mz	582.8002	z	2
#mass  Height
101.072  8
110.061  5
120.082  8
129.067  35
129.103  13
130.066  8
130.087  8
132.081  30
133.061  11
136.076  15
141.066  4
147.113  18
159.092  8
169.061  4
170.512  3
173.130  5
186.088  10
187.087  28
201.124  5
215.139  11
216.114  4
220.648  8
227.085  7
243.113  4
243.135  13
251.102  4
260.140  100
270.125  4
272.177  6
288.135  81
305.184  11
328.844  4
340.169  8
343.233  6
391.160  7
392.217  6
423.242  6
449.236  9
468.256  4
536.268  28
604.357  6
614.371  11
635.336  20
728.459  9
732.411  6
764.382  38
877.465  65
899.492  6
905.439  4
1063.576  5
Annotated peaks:
- 147.113: y(1) +K
- 305.184: y(3) +SA
- 392.217: y(4) +S
- 449.236: y(5) +G
- 536.268: y(6) +S
- 635.336: y(7) +V
- 764.382: y(8) +E
- 877.465: y(9) +I
- 288.135: b(2) +TW
- 129.103: y(1)-H2O
- 130.087: y(1)-NH3
- 201.124: y(2)-NH3
- 216.114: y(5)-H2O^2
- 270.125: b(2)-H2O
- 260.140: a(2)
- 215.139: int. IE-CO
- 243.135: int. IE
- 159.092: immonium W
Best hit: TWIEVSGSSAK
Match confidence: 99%
Other candidates: n/a
Modified residues: none | Molecular formula: C51H81N13O18 | Precursor mass error: +3.1 ppm | Observed mass: 1163.586 Da | Order not shown by the fragments: T1-W2, S9-A10

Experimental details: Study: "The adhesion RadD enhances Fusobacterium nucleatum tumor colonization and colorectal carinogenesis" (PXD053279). Biological source: Homo sapiens. Protease used: trypsin. Tandem mass spectra were obtained on Q Exactive HF by means of HCD fragmentation.